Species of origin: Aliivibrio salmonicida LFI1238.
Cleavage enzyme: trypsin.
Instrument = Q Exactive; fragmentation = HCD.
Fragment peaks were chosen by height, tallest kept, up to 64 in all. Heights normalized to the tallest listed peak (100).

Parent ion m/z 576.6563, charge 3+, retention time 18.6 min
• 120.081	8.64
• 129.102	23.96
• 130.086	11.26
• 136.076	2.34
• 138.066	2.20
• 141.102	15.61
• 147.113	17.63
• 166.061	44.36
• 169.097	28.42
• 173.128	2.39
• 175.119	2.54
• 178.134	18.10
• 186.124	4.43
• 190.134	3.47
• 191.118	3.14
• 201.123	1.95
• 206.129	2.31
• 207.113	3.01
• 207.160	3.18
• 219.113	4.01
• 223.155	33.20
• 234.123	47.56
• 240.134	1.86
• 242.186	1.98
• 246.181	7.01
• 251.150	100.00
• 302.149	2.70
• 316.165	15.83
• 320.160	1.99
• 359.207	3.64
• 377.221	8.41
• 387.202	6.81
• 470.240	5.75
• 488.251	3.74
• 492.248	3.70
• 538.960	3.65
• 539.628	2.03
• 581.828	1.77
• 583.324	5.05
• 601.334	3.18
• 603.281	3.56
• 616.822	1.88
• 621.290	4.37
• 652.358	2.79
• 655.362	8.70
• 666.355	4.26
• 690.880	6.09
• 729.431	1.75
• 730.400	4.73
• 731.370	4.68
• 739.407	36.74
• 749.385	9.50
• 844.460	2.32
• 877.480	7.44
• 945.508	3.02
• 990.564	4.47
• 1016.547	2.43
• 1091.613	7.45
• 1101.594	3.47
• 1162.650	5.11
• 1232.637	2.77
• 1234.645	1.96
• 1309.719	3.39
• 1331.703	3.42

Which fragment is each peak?
ion	m/z
y1 +K	147.113
y2 +V	246.181
y3 +M	377.221
y4 +D	492.248
y5 +E	621.290
y6 +K	749.385
y7 +K	877.480
y8 +L	990.564
y9 +T	1091.613
y10 +A	1162.650
y10^2	581.828
y11 +F	1309.719
y11^2	655.362
y12^2 +A	690.880
y13^2 +P	739.407
y14^3 +H	538.960
b2 +LH	251.150
y1-H2O	129.102
y1-NH3	130.086
y5-H2O	603.281
y6-H2O	731.370
y13-H2O^2	730.400
a2	223.155
internal-PA-CO	141.102
internal-PA	169.097
internal-AF-CO	191.118
internal-AF	219.113
internal-LK	242.186
internal-FAT-H2O	302.149
internal-PAF	316.165
internal-FAT	320.160
internal-PAFA	387.202
internal-PAFAT	488.251
internal-PAFATL	601.334
imm F	120.081

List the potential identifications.
  LHPAFATLKKEDMVK, probability 0.99